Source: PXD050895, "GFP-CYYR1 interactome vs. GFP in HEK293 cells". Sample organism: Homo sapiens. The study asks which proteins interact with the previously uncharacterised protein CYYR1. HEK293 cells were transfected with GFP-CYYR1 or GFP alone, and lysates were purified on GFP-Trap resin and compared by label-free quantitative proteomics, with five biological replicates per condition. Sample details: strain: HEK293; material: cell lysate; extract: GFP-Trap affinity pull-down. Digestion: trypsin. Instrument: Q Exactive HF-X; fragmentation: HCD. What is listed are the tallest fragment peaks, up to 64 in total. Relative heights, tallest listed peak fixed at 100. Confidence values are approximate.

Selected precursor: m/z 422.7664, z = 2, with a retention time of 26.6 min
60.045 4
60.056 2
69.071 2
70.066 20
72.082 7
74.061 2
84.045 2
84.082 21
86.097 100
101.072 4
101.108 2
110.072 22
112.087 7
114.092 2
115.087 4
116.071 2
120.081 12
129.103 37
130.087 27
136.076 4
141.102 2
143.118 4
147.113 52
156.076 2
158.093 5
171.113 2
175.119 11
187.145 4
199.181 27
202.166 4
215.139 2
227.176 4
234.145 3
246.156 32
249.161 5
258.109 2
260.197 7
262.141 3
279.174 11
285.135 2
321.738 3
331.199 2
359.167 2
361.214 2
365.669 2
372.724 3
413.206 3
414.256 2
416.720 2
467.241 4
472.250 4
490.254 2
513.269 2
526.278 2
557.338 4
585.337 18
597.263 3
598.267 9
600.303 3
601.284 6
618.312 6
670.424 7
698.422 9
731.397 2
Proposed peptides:
1. SDRLLIK [0.95]
Mods: none
Monoisotopic mass: 843.5178 Da
Intensity explained: 59%
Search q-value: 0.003
Residues whose order the peaks leave open: S1-D2
Assigned peaks: y1 at 147.113; y2 at 260.197; y5²⁺ at 321.738; b3 at 359.167; b4 at 472.250; b5 at 585.337; b6 at 698.422; y1-H2O at 129.103; y1-NH3 at 130.087; a1 at 60.045; a5 at 557.338; a6 at 670.424; parent-NH3²⁺ at 414.256; LL-CO internal at 199.181; LL internal at 227.176; imm(K-NH3) at 84.082; imm(L/I) at 86.097; imm(K) at 101.108; imm(R-NH3) at 112.087